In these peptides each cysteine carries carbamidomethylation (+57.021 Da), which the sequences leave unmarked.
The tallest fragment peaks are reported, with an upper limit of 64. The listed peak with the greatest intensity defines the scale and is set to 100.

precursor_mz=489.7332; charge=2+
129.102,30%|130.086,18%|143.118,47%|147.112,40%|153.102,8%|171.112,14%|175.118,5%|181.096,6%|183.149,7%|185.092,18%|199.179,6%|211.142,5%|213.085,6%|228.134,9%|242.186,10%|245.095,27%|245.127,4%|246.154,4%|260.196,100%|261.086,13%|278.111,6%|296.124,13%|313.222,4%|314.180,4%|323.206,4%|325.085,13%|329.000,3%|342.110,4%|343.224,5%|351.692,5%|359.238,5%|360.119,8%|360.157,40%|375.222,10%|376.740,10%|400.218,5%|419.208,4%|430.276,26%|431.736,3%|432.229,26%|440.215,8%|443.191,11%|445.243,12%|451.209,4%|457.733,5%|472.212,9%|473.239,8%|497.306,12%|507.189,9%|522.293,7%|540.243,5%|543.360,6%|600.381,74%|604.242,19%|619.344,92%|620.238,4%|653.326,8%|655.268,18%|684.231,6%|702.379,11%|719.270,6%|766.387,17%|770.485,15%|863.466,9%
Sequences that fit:
1. DPM[+15.9949]PFDIK (99%)
Theoretical neutral mass: 977.4528 Da
Error: -1.0 ppm
Backbone bonds with an ion: 6 of 7
Protein match: Carbonyl reductase [NADPH] 3 (CBR3, O75828)
Protein positions: 99-106
Organism: Homo sapiens
Residues whose order the peaks leave open: D1-P2
Fragment annotation: 129.102 (y1-H2O), 130.086 (y1-NH3), 147.112 (y1), 185.092 (a2), 213.085 (b2), 242.186 (y2-H2O), 260.196 (y2), 296.124 (b3-CH4SO), 342.110 (b3-H2O), 360.119 (b3), 360.157 (int(PFD)), 375.222 (y3), 457.733 (precursor-CH4SO++), 473.239 (int(PFDI)), 507.189 (int(M[+15.9949]PFD)), 522.293 (y4), 540.243 (b5-CH4SO), 604.242 (b5), 619.344 (y5), 655.268 (b6-CH4SO), 702.379 (y6-CH4SO), 719.270 (b6), 766.387 (y6)

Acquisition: Sample source (organism): Homo sapiens. For these spectra the fragmentation method was HCD.